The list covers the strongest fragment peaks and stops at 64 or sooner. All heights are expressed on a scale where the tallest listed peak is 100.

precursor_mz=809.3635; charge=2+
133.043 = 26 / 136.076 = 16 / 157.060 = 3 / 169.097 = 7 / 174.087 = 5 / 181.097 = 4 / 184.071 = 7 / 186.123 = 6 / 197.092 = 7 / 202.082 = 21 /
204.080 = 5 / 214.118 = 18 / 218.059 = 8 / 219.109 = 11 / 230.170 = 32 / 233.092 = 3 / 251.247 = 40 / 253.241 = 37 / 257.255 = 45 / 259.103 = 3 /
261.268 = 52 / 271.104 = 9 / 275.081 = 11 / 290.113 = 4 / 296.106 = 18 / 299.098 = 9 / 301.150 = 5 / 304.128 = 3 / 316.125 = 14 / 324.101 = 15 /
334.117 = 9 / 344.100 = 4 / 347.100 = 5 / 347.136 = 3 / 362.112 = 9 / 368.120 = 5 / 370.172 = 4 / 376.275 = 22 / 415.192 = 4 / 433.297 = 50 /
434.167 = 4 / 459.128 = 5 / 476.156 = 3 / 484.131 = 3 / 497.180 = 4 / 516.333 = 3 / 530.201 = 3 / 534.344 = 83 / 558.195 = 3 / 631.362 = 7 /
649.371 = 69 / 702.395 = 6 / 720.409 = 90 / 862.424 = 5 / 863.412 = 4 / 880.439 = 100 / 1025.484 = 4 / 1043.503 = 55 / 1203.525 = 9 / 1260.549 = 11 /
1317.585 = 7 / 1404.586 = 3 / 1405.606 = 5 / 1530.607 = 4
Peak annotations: 376.275 y1 | 433.297 y2 | 534.344 y3 | 649.371 y4 | 720.409 y5 | 880.439 y6 | 1043.503 y7 | 1203.525 y8 | 1260.549 y9 | 1317.585 y10 | 214.118 b2 | 301.150 b3 | 415.192 b5 | 516.333 y3-H2O | 631.362 y4-H2O | 702.395 y5-H2O | 862.424 y6-H2O | 863.412 y6-NH3 | 1025.484 y7-H2O | 197.092 b2-NH3 | 558.195 b6-NH3 | 186.123 a2 | 174.087 internal NS-CO | 184.071 internal NS-H2O | 202.082 internal NS | 218.059 internal GC[+57.0215] | 259.103 internal NSG | 275.081 internal GGC[+57.0215] | 296.106 internal C[+57.0215]Y-CO | 316.125 internal NSGG | 324.101 internal C[+57.0215]Y | 347.100 internal C[+57.0215]AD | 362.112 internal SGGC[+57.0215] | 484.131 internal C[+57.0215]YC[+57.0215] | 133.043 imm C(cam) | 136.076 imm Y | 230.170 cleaved tag
Suggested sequence: VNSGGC[+57.0215]YC[+57.0215]ADTGK[+229.1629]
Confidence: 0.99
Molecular formula: C62[13C]4H105N18[15N]O24S2
Error: -0.1 ppm
Backbone bonds with an ion: 11 of 12
Measured neutral mass: 1616.712 Da

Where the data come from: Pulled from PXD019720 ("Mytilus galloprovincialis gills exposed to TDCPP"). Sample: Mytilus galloprovincialis. Sample details: run type: fraction series; material: gills; mixed conditions: control, solvent control (acetone) and TDCPP 10 µg/L at 7 and 28 days; extract: high pH reversed-phase peptide fraction; fraction: fraction 2. The peptides come from proteins digested with trypsin. The mass spectrometer used for acquisition was LTQ Orbitrap Elite.